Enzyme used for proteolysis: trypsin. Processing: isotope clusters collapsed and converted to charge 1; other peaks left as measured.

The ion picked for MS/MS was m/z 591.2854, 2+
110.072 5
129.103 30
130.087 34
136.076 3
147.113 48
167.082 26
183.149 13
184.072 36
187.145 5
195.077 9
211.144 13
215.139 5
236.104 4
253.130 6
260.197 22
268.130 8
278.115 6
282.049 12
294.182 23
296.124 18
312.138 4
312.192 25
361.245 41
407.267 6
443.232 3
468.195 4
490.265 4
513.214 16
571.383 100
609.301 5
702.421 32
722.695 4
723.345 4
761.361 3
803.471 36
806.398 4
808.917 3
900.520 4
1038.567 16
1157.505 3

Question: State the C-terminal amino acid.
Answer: That is lysine (K).

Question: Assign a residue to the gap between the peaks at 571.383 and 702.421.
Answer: The match is methionine (M): gap 131.038, residue mass 131.040.

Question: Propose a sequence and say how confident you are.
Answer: NS(+79.97)PTMPITIK, probability 0.99

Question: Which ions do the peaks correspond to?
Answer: 147.113 y1 +K; 260.197 y2 +I; 361.245 y3 +T; 571.383 y5 +PI; 702.421 y6 +M; 803.471 y7 +T; 900.520 y8 +P; 282.049 b2 +NS(+79.97); 129.103 y1-H2O; 130.087 y1-NH3; 184.072 b2-H3PO4; 513.214 b5-H3PO4; 723.345 b7-H3PO4; 183.149 int(PI-CO); 187.145 int(IT-CO); 211.144 int(PI); 215.139 int(IT); 294.182 int(PIT-H2O); 312.192 int(PIT); 443.232 int(TMPI)